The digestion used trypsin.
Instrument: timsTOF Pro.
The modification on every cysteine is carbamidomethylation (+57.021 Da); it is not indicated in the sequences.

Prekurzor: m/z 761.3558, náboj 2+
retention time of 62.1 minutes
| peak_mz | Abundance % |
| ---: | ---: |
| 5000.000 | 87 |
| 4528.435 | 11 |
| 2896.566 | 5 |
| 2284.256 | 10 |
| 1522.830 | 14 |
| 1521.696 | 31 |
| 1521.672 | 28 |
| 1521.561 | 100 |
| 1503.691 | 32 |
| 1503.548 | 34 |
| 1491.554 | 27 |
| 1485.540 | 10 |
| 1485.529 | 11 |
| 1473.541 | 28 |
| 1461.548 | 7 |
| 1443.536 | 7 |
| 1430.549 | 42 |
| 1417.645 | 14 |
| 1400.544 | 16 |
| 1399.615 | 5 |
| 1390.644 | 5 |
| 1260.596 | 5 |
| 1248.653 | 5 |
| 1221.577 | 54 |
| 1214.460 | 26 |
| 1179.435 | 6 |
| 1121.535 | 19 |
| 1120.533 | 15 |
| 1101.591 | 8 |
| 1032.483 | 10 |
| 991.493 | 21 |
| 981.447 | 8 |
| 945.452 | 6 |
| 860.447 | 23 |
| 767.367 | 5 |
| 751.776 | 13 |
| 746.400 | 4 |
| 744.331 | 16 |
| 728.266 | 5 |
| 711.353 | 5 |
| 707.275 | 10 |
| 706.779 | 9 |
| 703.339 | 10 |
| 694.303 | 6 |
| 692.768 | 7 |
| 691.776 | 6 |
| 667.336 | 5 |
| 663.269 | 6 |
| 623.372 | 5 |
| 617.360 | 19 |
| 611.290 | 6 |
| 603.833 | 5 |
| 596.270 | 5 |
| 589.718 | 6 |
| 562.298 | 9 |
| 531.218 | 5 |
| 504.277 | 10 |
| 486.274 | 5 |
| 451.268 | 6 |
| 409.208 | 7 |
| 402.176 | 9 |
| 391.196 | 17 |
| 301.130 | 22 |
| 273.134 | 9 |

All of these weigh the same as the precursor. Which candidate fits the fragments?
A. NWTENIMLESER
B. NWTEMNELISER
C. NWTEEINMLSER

Candidate B.

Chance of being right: 0.99
Assignments: 273.134 a2, 301.130 b2, 391.196 y3, 402.176 b3, 486.274 y4-18, 504.277 y4, 531.218 b4, 611.290 y10^2, 617.360 y5, 746.400 y6, 860.447 y7, 991.493 y8, 1120.533 y9, 1121.535 y9+i, 1221.577 y10, 1390.644 y11-17, 1521.696 p